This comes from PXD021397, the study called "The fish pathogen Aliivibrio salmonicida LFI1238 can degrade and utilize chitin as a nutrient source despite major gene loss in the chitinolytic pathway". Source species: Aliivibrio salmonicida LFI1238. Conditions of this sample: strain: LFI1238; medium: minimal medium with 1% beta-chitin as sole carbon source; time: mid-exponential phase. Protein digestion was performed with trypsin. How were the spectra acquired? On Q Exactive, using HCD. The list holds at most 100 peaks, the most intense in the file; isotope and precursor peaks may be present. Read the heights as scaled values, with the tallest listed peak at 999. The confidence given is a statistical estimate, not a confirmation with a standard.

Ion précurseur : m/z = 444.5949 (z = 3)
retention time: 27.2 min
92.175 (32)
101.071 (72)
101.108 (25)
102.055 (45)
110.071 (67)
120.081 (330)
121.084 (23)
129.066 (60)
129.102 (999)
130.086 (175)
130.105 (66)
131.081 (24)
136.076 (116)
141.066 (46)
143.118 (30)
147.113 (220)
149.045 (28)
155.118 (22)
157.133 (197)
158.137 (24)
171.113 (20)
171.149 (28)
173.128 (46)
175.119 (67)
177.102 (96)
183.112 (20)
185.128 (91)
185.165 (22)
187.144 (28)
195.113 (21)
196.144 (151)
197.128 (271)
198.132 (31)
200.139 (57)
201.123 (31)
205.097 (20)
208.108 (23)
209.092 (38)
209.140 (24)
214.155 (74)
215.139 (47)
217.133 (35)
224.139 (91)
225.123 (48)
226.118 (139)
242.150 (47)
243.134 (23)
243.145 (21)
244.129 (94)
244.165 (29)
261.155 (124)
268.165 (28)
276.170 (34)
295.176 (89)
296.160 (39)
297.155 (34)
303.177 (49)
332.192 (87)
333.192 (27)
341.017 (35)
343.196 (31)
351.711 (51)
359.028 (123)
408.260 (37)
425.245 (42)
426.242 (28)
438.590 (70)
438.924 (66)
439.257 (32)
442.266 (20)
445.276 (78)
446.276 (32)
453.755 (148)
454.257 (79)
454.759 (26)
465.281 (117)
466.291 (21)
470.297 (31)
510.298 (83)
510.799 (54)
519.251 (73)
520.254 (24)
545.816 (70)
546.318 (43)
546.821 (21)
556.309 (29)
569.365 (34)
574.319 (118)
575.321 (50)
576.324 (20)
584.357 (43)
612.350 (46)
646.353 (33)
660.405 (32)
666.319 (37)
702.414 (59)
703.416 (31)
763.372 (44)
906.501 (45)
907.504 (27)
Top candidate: QLALGFKELANK
Certainty: 99%
Modified residues: none; Elemental formula: C61H102N16O17; Error: +1.5 ppm; Explained intensity: 60%; Bonds covered: 9 of 11; From protein: Glutamate-1-semialdehyde 2,1-aminomutase (hemL, B6EL04)
Peak annotations: 147.113: y1 +K, 261.155: y2 +N, 131.081: y2²⁺, 332.192: y3 +A, 574.319: y5 +EL, 702.414: y6 +K, 351.711: y6²⁺, 425.245: y7²⁺ +F, 906.501: y8 +G, 453.755: y8²⁺, 510.298: y9²⁺ +L, 545.816: y10²⁺ +A, 242.150: b2 +QL, 129.102: y1-H2O, 130.086: y1-NH3, 243.145: y2-H2O, 244.129: y2-NH3, 556.309: y5-H2O, 343.196: y6-NH3²⁺, 224.139: b2-H2O, 225.123: b2-NH3, 295.176: b3-H2O, 296.160: b3-NH3, 408.260: b4-H2O, 465.281: b5-H2O, 612.350: b6-H2O, 101.071: a1, 214.155: a2, 438.590: prec-H2O³⁺, 333.192: int. GFK, 442.266: int. KELA, 446.276: int. LGFK, 101.108: immonium K, 102.055: immonium E, 120.081: immonium F, 121.084: immonium F 13C, 130.105: y1-H2O 13C, 438.924: prec-H2O³⁺ 13C, 439.257: prec-H2O³⁺ 13C2, 454.257: y8²⁺ 13C, 454.759: y8²⁺ 13C2, 510.799: y9²⁺ 13C, 546.318: y10²⁺ 13C, 546.821: y10²⁺ 13C2, 575.321: y5 13C, 576.324: y5 13C2, 703.416: y6 13C, 907.504: y8 13C